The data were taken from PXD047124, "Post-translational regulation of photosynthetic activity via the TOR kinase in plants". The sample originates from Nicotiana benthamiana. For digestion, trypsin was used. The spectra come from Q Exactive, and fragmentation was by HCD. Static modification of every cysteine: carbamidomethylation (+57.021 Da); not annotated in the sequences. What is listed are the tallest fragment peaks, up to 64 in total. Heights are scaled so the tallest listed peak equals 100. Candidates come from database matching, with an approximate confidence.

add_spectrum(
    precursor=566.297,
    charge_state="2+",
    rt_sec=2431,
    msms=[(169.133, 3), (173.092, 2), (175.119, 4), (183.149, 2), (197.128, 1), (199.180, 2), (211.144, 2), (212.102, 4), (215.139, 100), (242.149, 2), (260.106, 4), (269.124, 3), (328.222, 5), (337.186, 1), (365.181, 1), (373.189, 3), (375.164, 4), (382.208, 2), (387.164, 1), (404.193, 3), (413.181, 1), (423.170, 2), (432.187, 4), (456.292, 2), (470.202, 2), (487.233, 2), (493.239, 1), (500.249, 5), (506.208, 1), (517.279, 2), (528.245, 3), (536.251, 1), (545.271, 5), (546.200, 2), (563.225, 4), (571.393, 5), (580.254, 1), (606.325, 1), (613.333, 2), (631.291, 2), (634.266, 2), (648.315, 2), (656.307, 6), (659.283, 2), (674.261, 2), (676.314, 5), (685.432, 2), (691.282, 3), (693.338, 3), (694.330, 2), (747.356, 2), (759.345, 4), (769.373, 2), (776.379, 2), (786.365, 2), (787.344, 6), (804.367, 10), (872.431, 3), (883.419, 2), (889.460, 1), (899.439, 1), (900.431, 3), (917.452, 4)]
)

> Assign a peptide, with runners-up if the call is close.
IGPNYMQLPV (confident)

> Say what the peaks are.
215.139 (y2), 328.222 (y3), 382.208 (b4), 545.271 (b5), 676.314 (b6), 804.367 (b7), 917.452 (b8), 197.128 (y2-H2O), 365.181 (b4-NH3), 528.245 (b5-NH3), 659.283 (b6-NH3), 786.365 (b7-H2O), 787.344 (b7-NH3), 899.439 (b8-H2O), 900.431 (b8-NH3), 517.279 (a5), 648.315 (a6), 776.379 (a7), 889.460 (a8), 183.149 (int. LP-CO), 211.144 (int. LP), 212.102 (int. PN), 242.149 (int. QL), 260.106 (int. MQ), 269.124 (int. GPN), 373.189 (int. MQL), 375.164 (int. PNY), 423.170 (int. YMQ), 432.187 (int. GPNY), 506.208 (int. PNYM), 536.251 (int. YMQL), 634.266 (int. PNYMQ)